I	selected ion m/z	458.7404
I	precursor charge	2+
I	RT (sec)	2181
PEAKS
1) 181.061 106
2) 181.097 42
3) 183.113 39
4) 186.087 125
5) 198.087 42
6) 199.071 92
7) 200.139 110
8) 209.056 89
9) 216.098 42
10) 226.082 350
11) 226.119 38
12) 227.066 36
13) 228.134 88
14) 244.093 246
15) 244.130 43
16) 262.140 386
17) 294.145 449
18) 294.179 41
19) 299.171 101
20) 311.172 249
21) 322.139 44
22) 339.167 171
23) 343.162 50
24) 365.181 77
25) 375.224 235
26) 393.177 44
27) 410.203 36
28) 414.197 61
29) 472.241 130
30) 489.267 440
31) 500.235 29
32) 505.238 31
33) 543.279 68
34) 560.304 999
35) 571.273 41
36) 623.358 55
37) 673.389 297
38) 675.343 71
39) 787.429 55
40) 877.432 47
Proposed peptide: ENIANLDK
Confidence: 99%
Lower-ranked matches: none
Modified residues: none; Formula: C38H65N11O15; Calculated monoisotopic mass: 915.4662 Da; Share of listed intensity explained: 71%; Source protein: Peptidoglycan associated lipoprotein (pal, O67903); Position in protein: 59-66; Observed mass: 915.466 Da; Residues whose order the peaks leave open: D7-K8
Marked peaks: 262.140: y2; 375.224: y3; 489.267: y4; 560.304: y5; 673.389: y6; 787.429: y7; 244.093: b2; 244.130: y2-H2O; 472.241: y4-NH3; 543.279: y5-NH3; 226.082: b2-H2O; 227.066: b2-NH3; 339.167: b3-H2O; 410.203: b4-H2O; 216.098: a2; 186.087: int. AN; 200.139: int. NI-CO; 228.134: int. NI; 299.171: int. NIA; 343.162: int. NLD; 414.197: int. ANLD

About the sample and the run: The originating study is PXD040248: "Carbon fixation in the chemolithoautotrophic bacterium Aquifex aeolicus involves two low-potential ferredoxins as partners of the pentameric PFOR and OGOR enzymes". The sample is from Aquifex aeolicus. Experimental condition: strain: VF5; material: cells; medium: SME mineral medium with thiosulfate under H2/CO2; time: late exponential phase; extract: total protein extract (5% SDS), S-Trap digestion. Peptides were generated by digestion with trypsin. Fragmentation was carried out by HCD, with Q Exactive as the instrument.